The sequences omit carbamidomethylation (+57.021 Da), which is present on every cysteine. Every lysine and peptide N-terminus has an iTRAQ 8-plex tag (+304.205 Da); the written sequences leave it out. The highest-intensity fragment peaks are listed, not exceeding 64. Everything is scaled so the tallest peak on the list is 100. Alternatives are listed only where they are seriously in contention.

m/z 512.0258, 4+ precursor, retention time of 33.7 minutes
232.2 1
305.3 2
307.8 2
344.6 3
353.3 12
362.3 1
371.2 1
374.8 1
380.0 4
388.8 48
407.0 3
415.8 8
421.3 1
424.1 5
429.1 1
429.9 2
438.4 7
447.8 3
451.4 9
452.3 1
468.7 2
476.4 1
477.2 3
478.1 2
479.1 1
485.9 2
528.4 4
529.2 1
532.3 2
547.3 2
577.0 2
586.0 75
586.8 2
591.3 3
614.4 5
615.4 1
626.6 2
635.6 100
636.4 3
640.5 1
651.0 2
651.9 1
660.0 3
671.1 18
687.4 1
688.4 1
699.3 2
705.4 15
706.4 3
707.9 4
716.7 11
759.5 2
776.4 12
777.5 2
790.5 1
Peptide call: GDNNAVDDRGLYK
Match confidence: 99%
Alternative assignments: none close
Error: -2.8 ppm; Bond coverage: 9 of 12; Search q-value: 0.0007; Order not fixed by the main ion series: G1-D2, D8-G10
Fragment annotation: y2^2 307.8; b4^2 353.3; b5^2 388.8; b6^2 438.4; y1 451.4; y1 13C 452.3; b2 477.2; y6^2 528.4; y7^2 586.0; b3 591.3; y2 614.4; y2 13C 615.4; y8^2 635.6; b10^2 660.0; y9^2 671.1; b4 705.4; b4 13C 706.4; b11^2 716.7; b5 776.4; b5 13C 777.5

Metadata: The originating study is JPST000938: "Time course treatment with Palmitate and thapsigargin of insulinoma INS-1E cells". The sample derives from Rattus rattus. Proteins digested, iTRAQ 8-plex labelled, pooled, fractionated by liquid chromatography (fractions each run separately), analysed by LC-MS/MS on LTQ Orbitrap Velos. enzyme=trypsin. Data were collected with CID fragmentation on LTQ Orbitrap Velos. Fragment m/z values are accurate only to about 0.5.